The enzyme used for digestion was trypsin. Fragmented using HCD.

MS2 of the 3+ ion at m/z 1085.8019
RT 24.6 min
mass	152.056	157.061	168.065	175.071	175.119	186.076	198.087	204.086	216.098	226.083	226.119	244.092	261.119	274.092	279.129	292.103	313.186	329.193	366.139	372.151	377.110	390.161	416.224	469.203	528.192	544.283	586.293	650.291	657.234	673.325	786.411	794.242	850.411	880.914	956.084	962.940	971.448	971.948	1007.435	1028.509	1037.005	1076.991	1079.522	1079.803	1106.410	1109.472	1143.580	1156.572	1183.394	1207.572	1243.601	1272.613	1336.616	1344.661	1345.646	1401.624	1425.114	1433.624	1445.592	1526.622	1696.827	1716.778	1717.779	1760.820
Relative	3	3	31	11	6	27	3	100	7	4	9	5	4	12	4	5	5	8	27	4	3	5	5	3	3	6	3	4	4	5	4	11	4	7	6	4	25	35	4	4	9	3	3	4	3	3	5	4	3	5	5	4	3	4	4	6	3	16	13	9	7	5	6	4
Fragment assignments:
175.119	y1 +R
650.291	y5
850.411	y7 +SL
1079.522	y9 +TQ
1207.572	y11 +GA
1336.616	y12 +E
1760.820	y17
880.914	y17 2+
1037.005	y20 2+ +PSK
1433.624	y27 2+
175.071	b2 +SS
390.161	b4 +SQ
1183.394	b11
586.293	y5-CH4SO
786.411	y7-CH4SO
1143.580	y11-CH4SO
1272.613	y12-CH4SO
1696.827	y17-CH4SO
1401.624	y27-CH4SO 2+
1425.114	y27-NH3 2+
157.061	b2-H2O
244.092	b3-H2O
372.151	b4-H2O
469.203	b5-H2O
1079.803	prec-H2O 3+
Peptide matches:
1. SSSQPSSC(+57.02)C(+57.02)SDPSKPGGNVEGATQSLAEQM(+15.99)R - strong, 90%
Mods: carbamidomethylation on C8, carbamidomethylation on C9 and oxidation on M30
Calculated monoisotopic mass: 3254.3874 Da
Share of listed intensity explained: 24%
Backbone bonds with an ion: 10 of 30
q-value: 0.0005
Precursor neutral mass: 3254.384 Da
Order not shown by the fragments: S3-Q4, P5-D11, P12-K14, P15-V19, G21-A22, T23-Q24, S25-L26, A27-M30